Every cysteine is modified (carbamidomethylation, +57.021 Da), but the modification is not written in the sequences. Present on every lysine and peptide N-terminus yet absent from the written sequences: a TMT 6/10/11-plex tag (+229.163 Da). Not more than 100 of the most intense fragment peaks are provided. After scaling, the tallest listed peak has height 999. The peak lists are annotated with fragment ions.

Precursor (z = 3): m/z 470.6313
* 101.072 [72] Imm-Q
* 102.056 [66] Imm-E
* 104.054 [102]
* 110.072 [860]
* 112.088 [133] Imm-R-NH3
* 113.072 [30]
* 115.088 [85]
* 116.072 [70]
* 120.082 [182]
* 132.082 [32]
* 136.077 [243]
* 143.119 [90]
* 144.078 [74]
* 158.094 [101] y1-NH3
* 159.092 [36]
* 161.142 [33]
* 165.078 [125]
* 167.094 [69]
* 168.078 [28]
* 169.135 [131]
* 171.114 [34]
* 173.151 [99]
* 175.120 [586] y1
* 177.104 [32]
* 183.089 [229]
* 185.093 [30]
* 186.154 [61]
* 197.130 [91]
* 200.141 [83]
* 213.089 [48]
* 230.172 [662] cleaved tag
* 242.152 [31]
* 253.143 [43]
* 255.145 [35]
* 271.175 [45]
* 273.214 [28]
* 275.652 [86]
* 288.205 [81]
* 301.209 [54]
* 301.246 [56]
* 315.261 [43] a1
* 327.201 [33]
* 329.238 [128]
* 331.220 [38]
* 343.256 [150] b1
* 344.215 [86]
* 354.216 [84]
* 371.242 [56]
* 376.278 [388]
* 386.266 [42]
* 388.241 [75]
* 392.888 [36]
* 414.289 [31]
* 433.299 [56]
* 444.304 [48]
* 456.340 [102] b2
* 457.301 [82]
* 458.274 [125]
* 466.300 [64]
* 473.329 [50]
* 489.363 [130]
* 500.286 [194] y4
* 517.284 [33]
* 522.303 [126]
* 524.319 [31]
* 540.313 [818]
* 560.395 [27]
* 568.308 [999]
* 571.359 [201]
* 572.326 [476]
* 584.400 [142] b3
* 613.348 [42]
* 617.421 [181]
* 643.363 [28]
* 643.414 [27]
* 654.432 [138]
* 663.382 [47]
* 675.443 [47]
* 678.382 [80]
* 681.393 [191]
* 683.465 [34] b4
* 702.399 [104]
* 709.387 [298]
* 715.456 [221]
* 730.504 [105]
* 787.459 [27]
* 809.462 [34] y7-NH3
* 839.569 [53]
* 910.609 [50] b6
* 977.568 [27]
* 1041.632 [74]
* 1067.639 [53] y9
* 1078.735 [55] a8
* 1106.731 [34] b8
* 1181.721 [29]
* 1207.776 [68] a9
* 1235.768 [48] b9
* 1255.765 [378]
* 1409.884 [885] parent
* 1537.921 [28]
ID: LLQVARPVER [good, 90%]
PTMs: only the fixed ones | Chemical formula: C60[13C]4H113N18[15N]O16 | Theoretical neutral mass: 1408.8717 Da | Error: +0.2 ppm | Explained intensity: 26% | Protein: Peptide deformylase (dmf, Q0KA12) | Protein positions: 13-22 | Stretches of unproven order: A5-R6, P7-V8

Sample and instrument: The biological source of the sample is Cupriavidus necator H16. Experimental condition: strain: H16; material: cells. Digestion of the proteins employed trypsin. MS instrument: Q Exactive. Fragments with a clear isotope pattern were recalculated as singly charged ions.